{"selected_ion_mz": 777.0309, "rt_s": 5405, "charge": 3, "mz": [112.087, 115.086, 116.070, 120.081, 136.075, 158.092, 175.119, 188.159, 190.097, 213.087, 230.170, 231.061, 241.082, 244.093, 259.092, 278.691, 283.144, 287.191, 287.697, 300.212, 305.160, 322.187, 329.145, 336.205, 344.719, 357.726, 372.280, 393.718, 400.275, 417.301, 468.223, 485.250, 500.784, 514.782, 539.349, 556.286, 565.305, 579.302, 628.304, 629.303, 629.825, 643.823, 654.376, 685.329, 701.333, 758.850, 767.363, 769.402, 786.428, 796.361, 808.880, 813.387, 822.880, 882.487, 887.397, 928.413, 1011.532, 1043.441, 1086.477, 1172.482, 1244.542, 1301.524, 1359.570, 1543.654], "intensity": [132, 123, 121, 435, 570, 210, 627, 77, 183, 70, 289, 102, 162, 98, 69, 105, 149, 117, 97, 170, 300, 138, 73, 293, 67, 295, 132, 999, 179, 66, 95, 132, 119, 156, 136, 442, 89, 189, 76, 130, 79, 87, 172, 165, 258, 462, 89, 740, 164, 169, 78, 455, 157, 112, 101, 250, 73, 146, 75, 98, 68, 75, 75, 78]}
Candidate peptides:
  (tmt)-GIRDDIEEEDDQEAYFR, 0.99
PTMs: a TMT 6/10/11-plex tag on the N-terminus
Chemical formula: C96[13C]4H150N25[15N]O38
Calculated monoisotopic mass: 2328.0709 Da
Bond coverage: 15 of 16
Protein: ATP-dependent RNA helicase DDX42 (DDX42, Q86XP3)
Location: 146-162
Taxon: Homo sapiens
Precursor neutral mass: 2328.071 Da
Marked peaks: b5++ 393.718; b5-NH3+ 769.402; y1+ 175.119; imm Y 136.075; b11++ 758.850; y6+ 813.387; y4+ 556.286; imm F 120.081; y2-NH3+ 305.160; b4++ 336.205; intact tag 230.170; b10++ 701.333; y7+ 928.413; y1-NH3+ 158.092; b8++ 579.302; b2+ 400.275; b4-NH3+ 654.376; y6-NH3+ 796.361; y5+ 685.329; b5+ 786.428; internal EE-H2O 241.082; b12++ 822.880; b7++ 514.782; y8+ 1043.441; y2+ 322.187; b3-NH3+ 539.349; a2+ 372.280; y3+ 485.250; imm R-NH3 112.087; b1+ 287.191; b6-NH3+ 882.487; b3++ 278.691; internal DD 231.061; b13++ 887.397; y9+ 1172.482; internal DQ 244.093; y3-NH3+ 468.223; b9++ 643.823; y12+ 1543.654; y10+ 1301.524; b7-NH3+ 1011.532; internal QEA 329.145; internal EE 259.092

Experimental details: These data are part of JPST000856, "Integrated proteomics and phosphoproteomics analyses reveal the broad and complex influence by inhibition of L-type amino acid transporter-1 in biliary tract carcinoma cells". The sample analysed here came from Homo sapiens. Conditions of this sample: strain: KKU-213; material: biliary tract cancer cells; extract: whole proteome. The proteins were cleaved with trypsin. Acquisition instrument: Q Exactive.